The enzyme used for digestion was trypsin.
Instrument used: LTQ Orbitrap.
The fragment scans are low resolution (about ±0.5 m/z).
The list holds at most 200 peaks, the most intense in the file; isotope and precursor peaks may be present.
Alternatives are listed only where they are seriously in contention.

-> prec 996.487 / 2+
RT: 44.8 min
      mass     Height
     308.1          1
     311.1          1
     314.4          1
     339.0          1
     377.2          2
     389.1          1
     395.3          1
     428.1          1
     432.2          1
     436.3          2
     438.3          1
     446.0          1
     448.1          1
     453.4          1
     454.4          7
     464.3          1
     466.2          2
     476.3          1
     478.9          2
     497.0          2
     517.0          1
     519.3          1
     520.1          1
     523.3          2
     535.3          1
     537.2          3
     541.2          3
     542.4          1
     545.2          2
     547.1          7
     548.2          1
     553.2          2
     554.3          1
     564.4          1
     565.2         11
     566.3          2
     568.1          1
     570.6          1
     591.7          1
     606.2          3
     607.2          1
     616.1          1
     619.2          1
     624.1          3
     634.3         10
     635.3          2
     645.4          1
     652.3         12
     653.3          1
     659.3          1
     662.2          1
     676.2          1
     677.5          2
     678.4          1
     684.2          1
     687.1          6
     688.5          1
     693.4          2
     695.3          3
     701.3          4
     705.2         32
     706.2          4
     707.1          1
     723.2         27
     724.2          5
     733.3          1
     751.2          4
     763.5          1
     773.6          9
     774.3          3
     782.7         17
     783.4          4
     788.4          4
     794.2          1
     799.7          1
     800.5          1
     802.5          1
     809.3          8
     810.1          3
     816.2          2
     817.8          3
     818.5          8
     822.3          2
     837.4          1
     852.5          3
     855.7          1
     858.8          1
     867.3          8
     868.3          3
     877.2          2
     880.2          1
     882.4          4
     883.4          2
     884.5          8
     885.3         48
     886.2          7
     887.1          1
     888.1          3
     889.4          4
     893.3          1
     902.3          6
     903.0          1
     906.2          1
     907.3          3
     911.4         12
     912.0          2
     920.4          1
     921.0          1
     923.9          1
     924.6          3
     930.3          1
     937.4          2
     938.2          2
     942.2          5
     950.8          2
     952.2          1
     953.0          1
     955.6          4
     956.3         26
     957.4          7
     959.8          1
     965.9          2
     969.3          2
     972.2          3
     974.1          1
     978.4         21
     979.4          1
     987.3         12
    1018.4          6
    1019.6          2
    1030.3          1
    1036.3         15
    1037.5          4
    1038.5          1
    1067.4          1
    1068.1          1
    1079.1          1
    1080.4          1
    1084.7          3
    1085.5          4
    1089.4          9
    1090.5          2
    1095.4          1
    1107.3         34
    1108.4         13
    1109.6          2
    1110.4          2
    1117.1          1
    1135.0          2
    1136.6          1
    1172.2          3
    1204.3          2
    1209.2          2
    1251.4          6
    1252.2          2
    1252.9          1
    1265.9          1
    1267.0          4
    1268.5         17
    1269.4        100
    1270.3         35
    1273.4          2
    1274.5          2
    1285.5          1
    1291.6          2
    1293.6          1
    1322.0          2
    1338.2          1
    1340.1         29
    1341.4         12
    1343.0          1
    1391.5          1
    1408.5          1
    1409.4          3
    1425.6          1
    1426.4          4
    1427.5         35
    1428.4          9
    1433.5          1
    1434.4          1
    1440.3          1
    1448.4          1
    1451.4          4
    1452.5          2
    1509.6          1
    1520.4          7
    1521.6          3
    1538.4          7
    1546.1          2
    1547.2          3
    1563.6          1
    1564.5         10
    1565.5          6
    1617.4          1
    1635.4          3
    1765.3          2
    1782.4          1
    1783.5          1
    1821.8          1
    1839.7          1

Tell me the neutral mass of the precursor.
The calculation (m/z − 1.00728) × 2 returns 1990.959 Da.

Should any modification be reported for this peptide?
Yes, the peptide bears carbamidomethylation on C15 and a heavy SILAC label on K20.

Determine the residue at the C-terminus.
The residue is lysine (K).

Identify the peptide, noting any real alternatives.
VASVAHSAPSEAPSC(+57.02)SPFGK(+6.02) (very strong)

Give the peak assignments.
[(1269.4, "y12"), (885.3, "y8"), (1427.5, "y14"), (1270.3, "y12 iso1"), (1107.3, "b12"), (705.2, "b8-H2O"), (723.2, "b8"), (956.3, "y9"), (782.7, "y15^2+"), (1036.3, "b11"), (1108.4, "b12 iso1"), (987.3, "p-H2O^2+"), (652.3, "b7"), (911.4, "y18^2+"), (565.2, "b6"), (634.3, "b7-H2O"), (1564.5, "y15"), (773.6, "y15-H2O^2+"), (1428.4, "y14 iso1"), (1089.4, "b12-H2O"), (818.5, "y16^2+ or b17^2+"), (867.3, "y8-H2O"), (886.2, "y8 iso1"), (547.1, "b6-H2O"), (1520.4, "b16-H2O"), (1538.4, "b16"), (957.4, "y9 iso1"), (1018.4, "b11-H2O"), (1251.4, "y12-H2O"), (1565.5, "y15 iso1"), (724.2, "b8 iso1"), (1037.5, "b11 iso1"), (701.3, "y6"), (1451.4, "b15"), (889.4, "b10-H2O"), (541.2, "y5"), (1521.6, "b16-H2O iso1"), (1409.4, "y14-H2O"), (537.2, "a6"), (624.1, "a7"), (907.3, "b10"), (566.3, "b6 iso1"), (1252.2, "y12-H2O iso1"), (1452.5, "b15 iso1"), (1090.5, "b12-H2O iso1"), (548.2, "b6-H2O iso1"), (542.4, "y5 iso1"), (653.3, "b7 iso1")]

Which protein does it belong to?
55 kDa erythrocyte membrane protein (Mpp1, P70290), residues 228 to 247.

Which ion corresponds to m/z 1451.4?
m/z 1451.4 corresponds to b15, i.e. the first 15 residues (VASVAHSAPSEAPSC), charge 1+.

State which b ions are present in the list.
b6, b7, b8, b10, b11, b12, b15 and b16.